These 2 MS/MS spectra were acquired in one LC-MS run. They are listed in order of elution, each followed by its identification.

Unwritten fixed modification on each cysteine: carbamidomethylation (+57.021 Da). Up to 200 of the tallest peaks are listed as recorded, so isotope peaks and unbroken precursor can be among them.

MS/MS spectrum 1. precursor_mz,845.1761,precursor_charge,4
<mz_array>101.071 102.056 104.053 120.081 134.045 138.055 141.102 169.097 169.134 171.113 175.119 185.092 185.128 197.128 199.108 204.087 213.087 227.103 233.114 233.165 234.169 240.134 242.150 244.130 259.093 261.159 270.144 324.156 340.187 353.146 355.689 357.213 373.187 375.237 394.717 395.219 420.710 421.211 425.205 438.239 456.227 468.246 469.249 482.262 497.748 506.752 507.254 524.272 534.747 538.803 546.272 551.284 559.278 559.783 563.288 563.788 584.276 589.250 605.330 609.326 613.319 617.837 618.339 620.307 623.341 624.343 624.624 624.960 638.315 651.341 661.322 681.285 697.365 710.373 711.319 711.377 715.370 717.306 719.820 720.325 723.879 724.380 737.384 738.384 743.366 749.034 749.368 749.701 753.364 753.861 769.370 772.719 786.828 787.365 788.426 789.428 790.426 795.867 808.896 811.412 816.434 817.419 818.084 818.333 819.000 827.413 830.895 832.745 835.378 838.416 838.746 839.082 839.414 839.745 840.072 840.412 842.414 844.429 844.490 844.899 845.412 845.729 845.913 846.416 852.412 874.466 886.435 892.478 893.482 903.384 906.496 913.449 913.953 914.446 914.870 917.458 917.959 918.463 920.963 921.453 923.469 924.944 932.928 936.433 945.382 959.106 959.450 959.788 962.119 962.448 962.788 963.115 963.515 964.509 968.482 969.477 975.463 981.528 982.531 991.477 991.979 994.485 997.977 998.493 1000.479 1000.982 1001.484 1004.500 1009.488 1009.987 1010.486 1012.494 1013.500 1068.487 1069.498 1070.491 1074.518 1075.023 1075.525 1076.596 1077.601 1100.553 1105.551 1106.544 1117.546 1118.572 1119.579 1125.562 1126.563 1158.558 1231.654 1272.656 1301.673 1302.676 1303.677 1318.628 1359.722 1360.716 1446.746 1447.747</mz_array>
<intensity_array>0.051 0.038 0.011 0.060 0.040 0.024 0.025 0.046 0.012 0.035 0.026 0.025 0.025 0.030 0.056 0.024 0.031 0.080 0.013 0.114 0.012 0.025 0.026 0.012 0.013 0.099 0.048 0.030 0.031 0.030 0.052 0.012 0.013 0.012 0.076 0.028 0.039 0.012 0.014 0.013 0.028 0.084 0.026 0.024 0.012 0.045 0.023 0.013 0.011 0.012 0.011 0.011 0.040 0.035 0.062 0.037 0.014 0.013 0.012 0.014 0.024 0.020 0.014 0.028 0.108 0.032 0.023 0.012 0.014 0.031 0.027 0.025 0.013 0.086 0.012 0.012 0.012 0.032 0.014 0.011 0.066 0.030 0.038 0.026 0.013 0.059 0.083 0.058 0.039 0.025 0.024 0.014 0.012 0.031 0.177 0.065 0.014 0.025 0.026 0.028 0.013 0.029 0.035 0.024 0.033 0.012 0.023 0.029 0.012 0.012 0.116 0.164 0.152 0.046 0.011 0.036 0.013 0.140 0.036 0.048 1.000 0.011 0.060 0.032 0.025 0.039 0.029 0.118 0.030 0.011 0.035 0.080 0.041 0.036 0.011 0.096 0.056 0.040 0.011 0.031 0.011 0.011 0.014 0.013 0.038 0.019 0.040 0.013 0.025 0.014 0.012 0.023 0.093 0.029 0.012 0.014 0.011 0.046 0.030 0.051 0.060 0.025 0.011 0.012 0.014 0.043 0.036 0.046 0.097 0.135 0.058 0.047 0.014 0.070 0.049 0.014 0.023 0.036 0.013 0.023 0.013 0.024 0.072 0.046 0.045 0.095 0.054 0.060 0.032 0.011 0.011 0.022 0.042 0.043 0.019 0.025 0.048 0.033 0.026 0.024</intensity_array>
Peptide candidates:
* TPEPVVPTAPELQPSTSTDQPVTSEPTSQVTR isolated at M+1 (prob. 0.90)
Calculated monoisotopic mass: 3375.6682 Da; Backbone bonds with an ion: 15 of 31
Fragment matches: 101.071 Imm-Q; 102.056 Imm-E; 171.113 a2; 175.119 y1; 199.108 b2; 270.144 internal-PTA; 324.156 internal-PEP; 340.187 internal-PEL; 375.237 y3; 394.717 y7²⁺; 395.219 y7²⁺ iso1; 425.205 b4; 468.246 internal-PELQ; 469.249 internal-PELQ iso1; 524.272 b5; 589.250 internal-PSTSTD; 605.330 b6-H2O; 609.326 internal-PTAPEL; 623.341 b6; 624.343 b6 iso1; 651.341 y12²⁺; 715.370 y13²⁺; 788.426 y7; 789.428 y7 iso1; 790.426 y7 iso2; 874.466 b9-H2O; 892.478 b9; 893.482 b9 iso1; 1000.479 y19-H2O²⁺; 1000.982 y19-NH3²⁺; 1001.484 y19-NH3²⁺ iso1; 1004.500 y9; 1009.488 y19²⁺; 1009.987 y19²⁺ iso1; 1010.486 y19²⁺ iso2; 1100.553 b11-H2O; 1105.551 y10; 1118.572 b11; 1119.579 b11 iso1; 1231.654 b12; 1301.673 y12; 1302.676 y12 iso1; 1303.677 y12 iso2; 1359.722 b13; 1360.716 b13 iso1

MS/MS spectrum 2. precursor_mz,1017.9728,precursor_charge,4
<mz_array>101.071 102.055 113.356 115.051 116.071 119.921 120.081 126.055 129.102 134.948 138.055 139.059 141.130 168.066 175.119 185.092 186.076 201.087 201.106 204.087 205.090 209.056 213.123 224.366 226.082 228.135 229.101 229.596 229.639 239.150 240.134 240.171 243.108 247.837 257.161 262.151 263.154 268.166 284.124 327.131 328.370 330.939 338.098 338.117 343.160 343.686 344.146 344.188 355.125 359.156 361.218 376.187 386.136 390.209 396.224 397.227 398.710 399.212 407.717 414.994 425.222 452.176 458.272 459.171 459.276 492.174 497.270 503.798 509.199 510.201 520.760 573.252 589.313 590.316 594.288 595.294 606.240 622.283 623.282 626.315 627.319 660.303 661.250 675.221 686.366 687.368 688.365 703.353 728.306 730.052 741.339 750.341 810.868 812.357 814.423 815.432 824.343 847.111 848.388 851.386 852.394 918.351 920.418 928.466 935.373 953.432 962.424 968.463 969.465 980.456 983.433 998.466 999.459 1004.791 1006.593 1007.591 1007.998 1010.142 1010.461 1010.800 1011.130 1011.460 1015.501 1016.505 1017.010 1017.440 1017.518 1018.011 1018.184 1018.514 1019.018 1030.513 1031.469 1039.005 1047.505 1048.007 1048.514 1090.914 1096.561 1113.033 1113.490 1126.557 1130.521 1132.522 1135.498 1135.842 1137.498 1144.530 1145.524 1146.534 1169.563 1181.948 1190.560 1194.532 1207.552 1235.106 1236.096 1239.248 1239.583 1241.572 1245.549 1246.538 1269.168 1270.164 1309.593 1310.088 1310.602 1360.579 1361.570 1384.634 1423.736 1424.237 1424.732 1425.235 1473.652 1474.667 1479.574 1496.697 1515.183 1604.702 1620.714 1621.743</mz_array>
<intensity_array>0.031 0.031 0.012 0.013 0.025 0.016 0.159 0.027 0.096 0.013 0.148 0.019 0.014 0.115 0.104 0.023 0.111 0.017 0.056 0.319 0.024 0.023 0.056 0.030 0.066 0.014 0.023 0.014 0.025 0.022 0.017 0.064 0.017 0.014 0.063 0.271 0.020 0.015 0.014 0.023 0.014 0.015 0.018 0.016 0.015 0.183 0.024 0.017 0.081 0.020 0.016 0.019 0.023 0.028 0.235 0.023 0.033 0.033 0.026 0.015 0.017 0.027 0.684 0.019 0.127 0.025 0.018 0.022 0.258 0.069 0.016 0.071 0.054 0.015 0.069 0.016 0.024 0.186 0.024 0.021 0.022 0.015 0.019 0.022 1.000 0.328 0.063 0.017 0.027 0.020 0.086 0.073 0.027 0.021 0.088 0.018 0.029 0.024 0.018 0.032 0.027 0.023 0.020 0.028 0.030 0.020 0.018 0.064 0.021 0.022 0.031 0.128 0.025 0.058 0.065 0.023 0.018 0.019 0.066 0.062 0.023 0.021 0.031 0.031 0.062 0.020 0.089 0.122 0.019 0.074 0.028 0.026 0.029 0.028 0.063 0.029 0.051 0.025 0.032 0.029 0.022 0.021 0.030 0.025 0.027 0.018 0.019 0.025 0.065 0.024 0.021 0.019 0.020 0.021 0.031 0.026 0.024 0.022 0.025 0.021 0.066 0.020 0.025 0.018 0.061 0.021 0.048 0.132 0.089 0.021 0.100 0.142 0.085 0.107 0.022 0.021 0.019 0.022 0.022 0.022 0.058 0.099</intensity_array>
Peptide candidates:
* QNEPGLQTEDVQKPPLQMDNSVFLDDDSNQPMPVSR (prob. 0.90)
Calculated monoisotopic mass: 4067.8841 Da; Backbone bonds with an ion: 15 of 35
Fragment matches: 101.071 a1; 102.055 Imm-E; 120.081 Imm-F; 175.119 y1; 201.106 internal-PM-CO; 226.082 b2-NH3; 228.135 internal-VQ; 229.101 internal-PM; 229.639 y4²⁺; 243.108 b2; 257.161 internal-QK; 262.151 y2; 263.154 y2 iso1; 268.166 internal-PGL; 284.124 internal-EPG; 343.160 internal-DVQ; 343.686 y6²⁺; 344.146 internal-EDV; 344.188 y6²⁺ iso1; 355.125 b3-NH3; 359.156 internal-QTE; 361.218 y3; 376.187 internal-FLD; 396.224 internal-PGLQ; 397.227 internal-PGLQ iso1; 398.710 y7-H2O²⁺; 399.212 y7-H2O²⁺ iso1; 407.717 y7²⁺; 425.222 internal-PMPV; 452.176 b4-NH3; 458.272 y4; 459.171 internal-LDDD; 459.276 y4 iso1; 497.270 internal-PGLQT; 509.199 b5-NH3; 510.201 b5-NH3 iso1; 589.313 y5; 590.316 y5 iso1; 622.283 b6-NH3; 623.282 b6-NH3 iso1; 626.315 internal-PGLQTE; 686.366 y6; 687.368 y6 iso1; 688.365 y6 iso2; 750.341 b7-NH3; 810.868 y14²⁺; 814.423 y7; 815.432 y7 iso1; 851.386 b8-NH3; 852.394 b8-NH3 iso1; 928.466 y8; 998.466 y9-NH3; 1015.501 y9; 1016.505 y9 iso1; 1113.490 y10-NH3; 1130.521 y10; 1194.532 b11-NH3; 1245.549 y11; 1360.579 y12; 1473.652 y13; 1474.667 y13 iso1

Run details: The biological material was derived from Homo sapiens. Experimental condition: material: cells; strain: 143B.TK- and its rho0 derivative (mixed); method: SILAC labelling, Q Exactive; silac mix: rho0 cells versus parental 143B.TK- cells. Digestion: trypsin. Acquired with HCD fragmentation.